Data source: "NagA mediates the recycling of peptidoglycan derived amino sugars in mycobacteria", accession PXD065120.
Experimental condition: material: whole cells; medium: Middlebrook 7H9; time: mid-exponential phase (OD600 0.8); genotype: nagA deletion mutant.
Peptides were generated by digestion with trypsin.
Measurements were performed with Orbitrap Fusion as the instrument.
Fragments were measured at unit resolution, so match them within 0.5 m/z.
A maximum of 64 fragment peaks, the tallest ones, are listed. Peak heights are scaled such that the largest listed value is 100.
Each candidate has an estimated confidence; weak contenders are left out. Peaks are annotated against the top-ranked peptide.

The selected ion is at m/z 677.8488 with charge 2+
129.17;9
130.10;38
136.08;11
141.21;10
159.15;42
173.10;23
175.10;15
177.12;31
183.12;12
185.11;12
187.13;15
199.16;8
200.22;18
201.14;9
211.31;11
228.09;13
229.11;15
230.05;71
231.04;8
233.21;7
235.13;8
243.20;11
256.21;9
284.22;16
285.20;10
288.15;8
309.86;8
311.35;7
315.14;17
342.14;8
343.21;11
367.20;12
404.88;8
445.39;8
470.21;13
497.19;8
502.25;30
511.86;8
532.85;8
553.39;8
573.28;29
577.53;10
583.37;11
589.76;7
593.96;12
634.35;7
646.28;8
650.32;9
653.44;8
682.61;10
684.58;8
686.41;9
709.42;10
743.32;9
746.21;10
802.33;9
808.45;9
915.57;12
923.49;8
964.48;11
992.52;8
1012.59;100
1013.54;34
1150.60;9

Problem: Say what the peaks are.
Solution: y2 +SA 177.12, y5 +PWW 646.28, y6 +R 802.33, y7 +L 915.57, y8 +P 1012.59, b2 +DG 173.10, b3 +G 230.05, b4 +L 343.21, b6 +PL 553.39, b7 +R 709.42, b9 +PW 992.52, b10(2+) +W 589.76, a4 315.14, Imm-W 159.15, y8 isotope 1013.54

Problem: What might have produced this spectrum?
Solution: DGGLPLRPWWSA
Assignment confidence: 0.99